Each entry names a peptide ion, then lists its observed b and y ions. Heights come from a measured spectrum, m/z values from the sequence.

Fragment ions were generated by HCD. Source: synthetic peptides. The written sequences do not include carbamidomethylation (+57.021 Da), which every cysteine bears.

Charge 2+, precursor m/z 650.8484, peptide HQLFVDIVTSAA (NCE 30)
161.092 : 30 "y(2)"
248.124 : 13 "y(3)"
266.125 : 2 "b(2)"
349.172 : 14 "y(4)"
370.690 : 8 "b(6)^2"
379.209 : 12 "b(3)"
427.232 : 32 "b(7)^2"
448.240 : 2 "y(5)"
476.766 : 26 "b(8)^2"
526.277 : 7 "b(4)"
527.290 : 14 "b(9)^2"
625.346 : 14 "b(5)"
740.373 : 49 "b(6)"
853.457 : 100 "b(7)"
952.525 : 33 "b(8)"
1035.572 : 9 "y(10)"
1053.573 : 4 "b(9)"
1140.605 : 3 "b(10)"

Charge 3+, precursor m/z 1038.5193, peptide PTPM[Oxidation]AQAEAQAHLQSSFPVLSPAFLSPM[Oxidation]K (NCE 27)
199.108 : 19 "b(2)"
391.201 : 41 "y(3)"
443.196 : 6 "b(4)"
478.233 : 17 "y(4)"
591.317 : 9 "y(5)"
625.285 : 12 "b(12)^2"
642.292 : 6 "b(6)"
651.860 : 22 "y(12)^2"
681.827 : 12 "b(13)^2"
745.856 : 9 "b(14)^2"
789.372 : 8 "b(15)^2"
832.888 : 11 "b(16)^2"
906.475 : 48 "y(8)"
993.507 : 31 "y(9)"
1001.527 : 8 "y(18)^2"
1004.483 : 6 "b(19)^2"
1037.046 : 6 "y(19)^2"
1041.467 : 3 "b(10)"
1061.025 : 8 "b(20)^2"
1106.591 : 17 "y(10)"
1136.593 : 9 "y(21)^2"
1201.115 : 5 "y(22)^2"
1205.660 : 5 "y(11)"
1236.633 : 14 "y(23)^2"
1300.662 : 8 "y(24)^2"
1302.713 : 100 "y(12)"
1336.181 : 25 "y(25)^2"
1362.647 : 6 "b(13)"
1449.781 : 17 "y(13)"
1458.225 : 12 "y(27)^2"
1536.813 : 11 "y(14)"
1623.845 : 12 "y(15)"
1751.904 : 9 "y(16)"

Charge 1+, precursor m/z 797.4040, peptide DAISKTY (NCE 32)
187.071 : 45 "b(2)"
283.129 : 33 "y(2)"
300.155 : 98 "b(3)"
387.187 : 82 "b(4)"
411.224 : 60 "y(3)"
498.256 : 63 "y(4)"
515.282 : 17 "b(5)"
616.330 : 100 "b(6)"

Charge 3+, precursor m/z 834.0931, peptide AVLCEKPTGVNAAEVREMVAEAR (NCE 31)
171.113 : 9 "b(2)"
175.119 : 7 "y(1)"
246.156 : 16 "y(2)"
284.197 : 6 "b(3)"
444.228 : 3 "b(4)"
530.782 : 6 "y(9)^2"
573.270 : 3 "b(5)"
666.340 : 2 "y(12)^2"
676.345 : 2 "y(6)"
701.365 : 1 "b(6)"
723.362 : 3 "y(13)^2"
772.896 : 1 "y(14)^2"
801.407 : 4 "y(15)^2"
805.387 : 1 "y(7)"
851.931 : 4 "y(16)^2"
900.457 : 100 "y(17)^2"
956.487 : 2 "b(9)"
964.505 : 16 "y(18)^2"
1029.026 : 12 "y(19)^2"
1060.557 : 1 "y(9)"
1063.540 : 1 "b(20)^2"
1109.041 : 12 "y(20)^2"
1128.062 : 2 "b(21)^2"
1165.583 : 5 "y(21)^2"

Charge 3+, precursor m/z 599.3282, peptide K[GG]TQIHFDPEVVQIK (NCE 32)
147.113 : 26 "y(1)"
260.197 : 17 "y(2)"
344.193 : 5 "b(2)"
361.701 : 11 "b(5)^2"
388.255 : 11 "y(3)"
406.747 : 48 "y(7)^2"
435.235 : 4 "b(6)^2"
472.251 : 7 "b(3)"
487.324 : 17 "y(4)"
492.749 : 31 "b(7)^2"
585.336 : 11 "b(4)"
586.392 : 20 "y(5)"
605.796 : 17 "b(9)^2"
606.325 : 22 "y(10)^2"
655.330 : 16 "b(10)^2"
662.867 : 7 "y(11)^2"
704.865 : 6 "b(11)^2"
715.435 : 10 "y(6)"
722.394 : 11 "b(5)"
726.896 : 12 "y(12)^2"
777.420 : 35 "y(13)^2"
812.488 : 100 "y(7)"
927.515 : 32 "y(8)"
984.490 : 14 "b(7)"
1074.583 : 25 "y(9)"
1211.642 : 8 "y(10)"

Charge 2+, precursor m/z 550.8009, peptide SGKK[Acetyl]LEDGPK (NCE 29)
145.061 : 3 "b(2)"
147.113 : 25 "y(1)"
244.166 : 15 "y(2)"
273.156 : 14 "b(3)"
301.187 : 100 "y(3)"
416.214 : 20 "y(4)"
443.261 : 39 "b(4)"
478.774 : 70 "y(8)^2"
507.285 : 38 "y(9)^2"
545.257 : 26 "y(5)"
556.345 : 14 "b(5)"
658.341 : 66 "y(6)"
685.388 : 5 "b(6)"
800.415 : 45 "b(7)"
828.446 : 92 "y(7)"
857.436 : 11 "b(8)"

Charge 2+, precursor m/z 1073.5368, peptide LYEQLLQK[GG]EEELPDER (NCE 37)
175.119 : 23 "y(1)"
277.155 : 28 "b(2)"
304.162 : 100 "y(2)"
406.197 : 12 "b(3)"
419.188 : 3 "y(3)"
516.241 : 48 "y(4)"
534.256 : 17 "b(4)"
629.325 : 30 "y(5)"
647.340 : 10 "b(5)"
758.368 : 15 "y(6)"
887.411 : 23 "y(7)"
1016.453 : 28 "y(8)"
1258.591 : 26 "y(9)"
1386.650 : 26 "y(10)"
1499.734 : 31 "y(11)"
1612.818 : 13 "y(12)"

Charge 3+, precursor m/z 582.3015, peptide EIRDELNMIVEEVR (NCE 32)
175.119 : 6 "y(1)"
274.187 : 14 "y(2)"
316.174 : 2 "y(5)^2"
403.230 : 10 "y(3)"
435.719 : 4 "b(7)^2"
501.240 : 5 "b(8)^2"
514.262 : 5 "b(4)"
532.273 : 31 "y(4)"
631.341 : 100 "y(5)"
643.305 : 9 "b(5)"
744.425 : 28 "y(6)"
751.885 : 1 "y(12)^2"
756.389 : 12 "b(6)"
870.432 : 45 "b(7)"
875.466 : 9 "y(7)"
989.508 : 2 "y(8)"
1001.472 : 34 "b(8)"
1114.556 : 6 "b(9)"

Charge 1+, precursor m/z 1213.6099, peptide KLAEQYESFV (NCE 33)
242.186 : 13 "b(2)"
265.155 : 18 "y(2)"
313.223 : 41 "b(3)"
352.187 : 9 "y(3)"
481.229 : 7 "y(4)"
570.325 : 72 "b(5)"
644.293 : 6 "y(5)"
733.388 : 85 "b(6)"
772.351 : 7 "y(6)"
862.430 : 100 "b(7)"
949.463 : 62 "b(8)"
1096.531 : 54 "b(9)"